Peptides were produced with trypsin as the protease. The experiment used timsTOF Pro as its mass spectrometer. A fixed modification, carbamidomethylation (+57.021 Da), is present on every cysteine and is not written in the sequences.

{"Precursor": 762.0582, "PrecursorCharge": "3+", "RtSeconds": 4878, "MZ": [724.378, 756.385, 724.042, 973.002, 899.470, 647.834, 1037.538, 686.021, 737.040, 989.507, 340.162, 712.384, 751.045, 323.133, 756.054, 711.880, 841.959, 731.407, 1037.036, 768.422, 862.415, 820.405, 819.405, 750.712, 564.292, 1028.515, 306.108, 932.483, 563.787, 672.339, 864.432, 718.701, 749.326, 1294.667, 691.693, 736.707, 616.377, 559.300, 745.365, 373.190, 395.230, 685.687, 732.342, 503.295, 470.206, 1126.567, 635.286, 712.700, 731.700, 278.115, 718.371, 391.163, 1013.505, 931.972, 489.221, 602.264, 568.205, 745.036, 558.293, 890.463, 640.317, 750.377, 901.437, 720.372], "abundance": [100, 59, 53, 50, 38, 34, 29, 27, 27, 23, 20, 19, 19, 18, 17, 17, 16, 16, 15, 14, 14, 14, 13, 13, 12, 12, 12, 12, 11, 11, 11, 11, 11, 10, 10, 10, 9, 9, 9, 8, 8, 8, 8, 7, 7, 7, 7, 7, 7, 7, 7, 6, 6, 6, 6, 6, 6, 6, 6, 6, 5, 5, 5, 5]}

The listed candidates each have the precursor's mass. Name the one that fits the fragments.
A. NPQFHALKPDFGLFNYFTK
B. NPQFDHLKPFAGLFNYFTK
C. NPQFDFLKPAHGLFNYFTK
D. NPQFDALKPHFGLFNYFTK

C, namely NPQFDFLKPAHGLFNYFTK. The b and y ion matches total 10 for A, 12 for B, 20 for C and 12 for D.

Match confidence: 99%
Assigned peaks: internal NY 278.115, b3-NH3 323.133, b3 340.162, internal PQF 373.190, internal QFD 391.163, y3 395.230, b4-NH3 470.206, y4 558.293, y9++ 563.787, y9++ isotope 564.292, b5 602.264, internal PQFDF 635.286, y11++ 647.834, y5 672.339, y17+++ 691.693, y12++ 711.880, y12++ isotope 712.384, y18+++ 724.042, b13-H2O++ 724.378, b6 749.326, p-H2O+++ 756.054, p-NH3+++ 756.385, y13++ 768.422, y6 819.405, y6 isotope 820.405, y14++ 841.959, b7 862.415, y15-H2O++ 890.463, y15++ 899.470, y7 932.483, y16++ 973.002, y8 989.507, y17-NH3++ 1028.515, y17++ 1037.036, y17++ isotope 1037.538, y9 1126.567, y11 1294.667